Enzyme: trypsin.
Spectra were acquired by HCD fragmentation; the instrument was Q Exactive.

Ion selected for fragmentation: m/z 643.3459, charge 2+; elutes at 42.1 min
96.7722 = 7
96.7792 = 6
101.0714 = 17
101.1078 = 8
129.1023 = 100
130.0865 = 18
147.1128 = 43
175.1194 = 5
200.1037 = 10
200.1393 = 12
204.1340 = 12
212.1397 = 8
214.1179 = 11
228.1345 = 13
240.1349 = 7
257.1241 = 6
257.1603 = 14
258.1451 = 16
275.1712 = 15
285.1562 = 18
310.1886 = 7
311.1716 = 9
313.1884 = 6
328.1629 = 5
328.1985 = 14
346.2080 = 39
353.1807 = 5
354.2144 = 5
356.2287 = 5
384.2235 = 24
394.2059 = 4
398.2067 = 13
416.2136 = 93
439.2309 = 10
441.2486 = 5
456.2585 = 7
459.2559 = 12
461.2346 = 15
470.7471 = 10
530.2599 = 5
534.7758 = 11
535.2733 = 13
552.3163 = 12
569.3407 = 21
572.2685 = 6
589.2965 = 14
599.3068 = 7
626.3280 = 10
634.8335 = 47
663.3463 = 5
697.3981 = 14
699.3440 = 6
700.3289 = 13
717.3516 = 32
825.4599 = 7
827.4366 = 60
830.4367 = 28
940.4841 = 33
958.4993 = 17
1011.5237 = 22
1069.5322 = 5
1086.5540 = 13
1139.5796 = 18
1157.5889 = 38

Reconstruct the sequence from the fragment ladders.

The precursor m/z of 643.3459 at charge 2+ translates to a neutral mass of 1284.677 Da.

For the y series, read from the C-terminus and start from water plus a proton (19.018):
y1 147.1128: +128.0950 = K
y2 275.1712: +128.0584 = Q
y3 346.2080: +71.0368 = A
y4 461.2346: +115.0266 = D
y5 589.2965: +128.0619 = Q
y6 717.3516: +128.0551 = Q
y7 830.4367: +113.0851 = L/I
y8 958.4993: +128.0626 = Q
y9 1086.5540: +128.0547 = Q
y10 1157.5889: +71.0349 = A
From: last y ion; to: whole peptide (MH+); difference: 128.10 = K

b ions read from the N-terminal end; the starting point is a proton (1.007):
b2 200.1393: +199.1320 = a gap (could be A + K, in either order)
b3 328.1985: +128.0592 = Q
b4 456.2585: +128.0600 = Q
b5 569.3407: +113.0822 = L/I
b6 697.3981: +128.0574 = Q
b7 825.4599: +128.0618 = Q
b8 940.4841: +115.0242 = D
b9 1011.5237: +71.0396 = A
b10 1139.5796: +128.0559 = Q
MH+ minus water minus the last b ion: 128.09 = K

KAQQIQQDAQK matches; calculated mass 1284.679 Da. Note that the steps do not separate L from I.

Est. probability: 0.99
Interpreted peaks:
129.1023	y1-H2O
634.8335	precursor-NH3^2
147.1128	y1
346.2080	y3
1157.5889	y10
940.4841	b8
717.3516	y6
830.4367	y7
1011.5237	b9
569.3407	b5
1139.5796	b10
130.0865	y1-NH3
958.4993	y8
101.0714	Imm-Q
258.1451	y2-NH3
461.2346	y4
275.1712	y2
257.1603	y2-H2O
697.3981	b6
589.2965	y5
328.1985	b3
535.2733	y9-H2O^2 M+1
700.3289	y6-NH3
1086.5540	y9
200.1393	b2
552.3163	b5-NH3
534.7758	y9-H2O^2
200.1037	internal AQ
439.2309	b4-NH3
470.7471	b8^2
311.1716	b3-NH3
101.1078	a1
310.1886	b3-H2O
825.4599	b7
456.2585	b4
572.2685	y5-NH3
699.3440	y6-H2O
257.1241	internal QQ
441.2486	internal AQQI
1069.5322	y9-NH3
328.1629	internal AQQ